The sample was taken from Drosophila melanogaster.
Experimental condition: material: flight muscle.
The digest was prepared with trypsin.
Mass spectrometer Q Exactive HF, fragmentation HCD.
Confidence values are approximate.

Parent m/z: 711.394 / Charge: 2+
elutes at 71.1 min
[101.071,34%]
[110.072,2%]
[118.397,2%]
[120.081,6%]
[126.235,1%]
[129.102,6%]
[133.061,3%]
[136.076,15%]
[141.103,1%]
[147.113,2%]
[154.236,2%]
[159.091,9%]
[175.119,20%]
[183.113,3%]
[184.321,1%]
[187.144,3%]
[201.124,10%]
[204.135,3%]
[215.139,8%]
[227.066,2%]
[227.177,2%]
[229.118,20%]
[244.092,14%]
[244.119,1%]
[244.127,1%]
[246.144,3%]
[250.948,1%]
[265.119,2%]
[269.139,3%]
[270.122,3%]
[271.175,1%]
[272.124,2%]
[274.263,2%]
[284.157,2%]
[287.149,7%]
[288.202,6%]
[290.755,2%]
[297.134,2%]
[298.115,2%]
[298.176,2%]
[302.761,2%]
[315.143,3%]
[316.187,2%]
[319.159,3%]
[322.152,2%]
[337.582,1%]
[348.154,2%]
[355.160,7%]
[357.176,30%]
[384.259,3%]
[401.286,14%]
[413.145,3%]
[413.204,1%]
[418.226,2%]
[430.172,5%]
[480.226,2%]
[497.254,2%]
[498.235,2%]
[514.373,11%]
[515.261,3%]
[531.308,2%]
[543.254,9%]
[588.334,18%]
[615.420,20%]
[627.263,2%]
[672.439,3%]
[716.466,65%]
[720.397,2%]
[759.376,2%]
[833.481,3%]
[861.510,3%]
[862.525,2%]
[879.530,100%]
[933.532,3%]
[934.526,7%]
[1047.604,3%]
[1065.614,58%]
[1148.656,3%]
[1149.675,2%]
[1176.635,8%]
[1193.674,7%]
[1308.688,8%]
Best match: LDQWYTTILLR
Confidence: 99%
Modified residues: none | Chemical formula: C67H104N16O18 | Share of listed intensity explained: 82% | Bonds covered: 10 of 10 | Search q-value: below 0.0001 | Neutral mass: 1420.773 Da
Fragment ions:
  879.530 y(7)
  716.466 y(6)
  1065.614 y(8)
  101.071 Imm-Q
  357.176 b(3)
  615.420 y(5)
  229.118 b(2)
  175.119 y(1)
  588.334 y(9)-H2O++
  136.076 Imm-Y
  401.286 y(3)
  244.092 internal DQ
  514.373 y(4)
  201.124 a(2)
  159.091 Imm-W
  543.254 b(4)
  1308.688 y(10)
  1176.635 y(9)-NH3
  215.139 internal TI
  287.149 internal QW-CO
  1193.674 y(9)
  288.202 y(2)
  430.172 internal DQW
  1047.604 y(8)-H2O
  187.144 internal TI-CO
  861.510 y(7)-H2O
  315.143 internal QW
  384.259 y(3)-NH3
  515.261 a(4)
  227.177 internal IL
  298.176 internal TTI-H2O
  316.187 internal TTI
  265.119 internal YT
  271.175 y(2)-NH3